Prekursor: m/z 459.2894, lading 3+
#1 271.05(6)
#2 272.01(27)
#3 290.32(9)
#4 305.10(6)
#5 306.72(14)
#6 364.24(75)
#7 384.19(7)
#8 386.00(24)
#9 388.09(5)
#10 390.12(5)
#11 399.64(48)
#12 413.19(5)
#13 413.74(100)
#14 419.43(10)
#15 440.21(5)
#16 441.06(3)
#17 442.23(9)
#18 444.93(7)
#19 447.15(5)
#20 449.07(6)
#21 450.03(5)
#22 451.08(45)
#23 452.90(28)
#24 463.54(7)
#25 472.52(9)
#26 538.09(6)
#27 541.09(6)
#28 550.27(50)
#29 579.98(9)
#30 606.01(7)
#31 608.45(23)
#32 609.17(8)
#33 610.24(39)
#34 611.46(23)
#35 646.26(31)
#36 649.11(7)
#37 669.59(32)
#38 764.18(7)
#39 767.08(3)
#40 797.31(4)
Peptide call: (+304.21)-HVADVVK(+304.21)
Probability correct: 99%
Precursor mass error: -1.2 ppm; Cleavages seen: 6 of 6; Order not fixed by the main ion series: none
Marked peaks: {"451.08": "y1", "550.27": "y2", "649.11": "y3", "764.18": "y4", "442.23": "b1", "541.09": "b2", "271.05": "b2^2+", "306.72": "b3^2+", "364.24": "b4^2+", "413.74": "b5^2+"}

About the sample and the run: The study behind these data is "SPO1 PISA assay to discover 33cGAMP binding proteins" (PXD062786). In terms of species, the sample is from Bacillus phage SPO1. The sample: material: phage-infected cell lysate; extract: soluble protein after heat treatment (PISA); multiplexed conditions: buffer control, 3′3′-cGAMP 200 µM, 3′3′-cGG 200 µM; heat gradient 48–58 °C. The protein sample was treated with trypsin for digestion. Recorded with CID fragmentation (instrument: Orbitrap Eclipse). Fragment m/z values are accurate only to about 0.5.